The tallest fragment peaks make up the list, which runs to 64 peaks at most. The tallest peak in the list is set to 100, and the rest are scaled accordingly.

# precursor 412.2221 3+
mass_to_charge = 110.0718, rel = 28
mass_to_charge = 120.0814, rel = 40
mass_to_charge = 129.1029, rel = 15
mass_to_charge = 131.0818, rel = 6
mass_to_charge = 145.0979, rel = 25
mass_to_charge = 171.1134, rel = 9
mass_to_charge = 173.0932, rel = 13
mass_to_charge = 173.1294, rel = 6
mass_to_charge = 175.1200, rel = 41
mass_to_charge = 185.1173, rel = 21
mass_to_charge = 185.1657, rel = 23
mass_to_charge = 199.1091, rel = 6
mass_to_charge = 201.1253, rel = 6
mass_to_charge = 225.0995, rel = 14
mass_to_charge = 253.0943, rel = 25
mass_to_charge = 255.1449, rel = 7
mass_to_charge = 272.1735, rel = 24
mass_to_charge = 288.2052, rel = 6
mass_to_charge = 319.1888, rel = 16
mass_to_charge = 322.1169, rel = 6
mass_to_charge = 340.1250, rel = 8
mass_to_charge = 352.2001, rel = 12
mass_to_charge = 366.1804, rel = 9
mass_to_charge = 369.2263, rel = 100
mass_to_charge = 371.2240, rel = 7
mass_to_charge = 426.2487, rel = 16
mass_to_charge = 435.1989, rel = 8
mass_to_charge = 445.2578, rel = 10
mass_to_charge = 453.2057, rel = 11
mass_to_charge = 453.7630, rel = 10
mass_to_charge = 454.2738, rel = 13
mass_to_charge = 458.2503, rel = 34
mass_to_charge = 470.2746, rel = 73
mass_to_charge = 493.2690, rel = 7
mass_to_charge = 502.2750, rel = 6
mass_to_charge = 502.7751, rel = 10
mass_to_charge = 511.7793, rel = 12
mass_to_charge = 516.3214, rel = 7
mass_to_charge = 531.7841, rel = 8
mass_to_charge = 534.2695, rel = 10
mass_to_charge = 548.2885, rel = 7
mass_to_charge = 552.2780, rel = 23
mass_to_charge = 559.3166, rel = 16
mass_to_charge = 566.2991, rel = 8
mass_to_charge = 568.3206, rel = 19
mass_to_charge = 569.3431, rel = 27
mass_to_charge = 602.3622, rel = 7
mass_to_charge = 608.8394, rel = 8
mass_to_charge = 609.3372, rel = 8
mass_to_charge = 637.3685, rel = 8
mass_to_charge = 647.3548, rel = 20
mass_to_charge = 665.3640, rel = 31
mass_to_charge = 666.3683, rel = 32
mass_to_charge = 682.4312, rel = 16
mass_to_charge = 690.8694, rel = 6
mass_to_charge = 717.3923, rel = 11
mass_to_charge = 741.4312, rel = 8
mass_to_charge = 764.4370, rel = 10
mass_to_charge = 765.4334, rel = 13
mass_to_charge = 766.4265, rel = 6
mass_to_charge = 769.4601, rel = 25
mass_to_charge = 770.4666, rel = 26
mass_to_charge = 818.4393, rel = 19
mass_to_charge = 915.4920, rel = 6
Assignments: 602.3622 -> y5 | 717.3923 -> y6 +D | 818.4393 -> y7 +T | 915.4920 -> y8 +P | 458.2503 -> y8^2 | 531.7841 -> y9^2 +F | 173.0932 -> b2 +TA | 129.1029 -> y1-18 | 145.0979 -> a2 | 120.0814 -> F immonium
Best match: TAFPTDDALRK
Estimated confidence: 0.99
Also possible: nothing close
Modifications: none
Elemental formula: C54H87N15O18
Calculated monoisotopic mass: 1233.6354 Da
Precursor error: +7.4 ppm
Backbone bonds with an ion: 5 of 10
Likely also present: VLDHSLVTPPR/3 at m/z 411.91, with 175.1200 -> y1 | 272.1735 -> y2 | 369.2263 -> y3 | 470.2746 -> y4 | 552.2780 -> b5 | 569.3431 -> y5 | 665.3640 -> b6 | 682.4312 -> y6 | 764.4370 -> b7 | 769.4601 -> y7

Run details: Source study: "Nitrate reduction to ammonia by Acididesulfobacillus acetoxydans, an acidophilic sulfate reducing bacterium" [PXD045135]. Taxonomy: Acididesulfobacillus acetoxydans. Experimental condition: strain: DSM 29876; material: cells; medium: anoxic basal medium with glycerol and yeast extract; time: mid-exponential phase; treatment: nitrate as electron acceptor (20 mM nitrate). The protease here was trypsin. Mass spectrometer: Orbitrap Exploris 480. Fragmentation method: HCD.